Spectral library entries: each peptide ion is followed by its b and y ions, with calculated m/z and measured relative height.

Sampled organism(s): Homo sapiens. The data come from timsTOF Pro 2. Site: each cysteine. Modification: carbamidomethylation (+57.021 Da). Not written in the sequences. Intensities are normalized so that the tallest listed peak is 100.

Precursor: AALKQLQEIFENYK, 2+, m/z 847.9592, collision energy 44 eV
310.176 49 y2
384.261 56 b4
424.219 54 y3
512.319 100 b5
553.262 40 y4
625.403 60 b6
700.330 45 y5
753.462 49 b7
813.414 16 y6
882.504 43 b8
942.457 41 y7
995.588 17 b9
1070.515 40 y8
1142.657 15 b10
1183.599 36 y9
1271.699 19 b11
1311.658 78 y10
1385.742 34 b12
1439.753 39 y11
1548.806 22 b13

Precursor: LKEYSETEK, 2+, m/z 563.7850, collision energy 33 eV
242.186 100 b2
371.229 30 b3
377.203 64 y3
506.246 30 y4
593.278 47 y5
621.324 38 b5
756.341 30 y6
851.415 27 b7
885.384 81 y7
1013.479 42 y8

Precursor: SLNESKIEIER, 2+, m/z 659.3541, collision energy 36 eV
315.166 80 b3
659.336 100 b6
659.372 55 y5
787.467 55 y6
874.499 74 y7
1003.542 84 y8
1117.585 59 y9
1143.589 44 b10

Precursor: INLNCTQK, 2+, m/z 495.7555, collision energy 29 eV
228.134 63 b2
275.171 25 y2
341.218 36 b3
376.219 48 y3
455.261 23 b4
536.250 33 y4
650.293 100 y5
763.377 39 y6
844.398 37 b7
877.420 69 y7

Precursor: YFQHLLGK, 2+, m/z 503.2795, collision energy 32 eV
204.134 25 y2
311.139 27 b2
317.218 27 y3
430.302 65 y4
439.198 25 b3
567.361 57 y5
576.257 32 b4
689.341 39 b5
695.420 69 y6
802.425 22 b6
842.488 100 y7
859.446 21 b7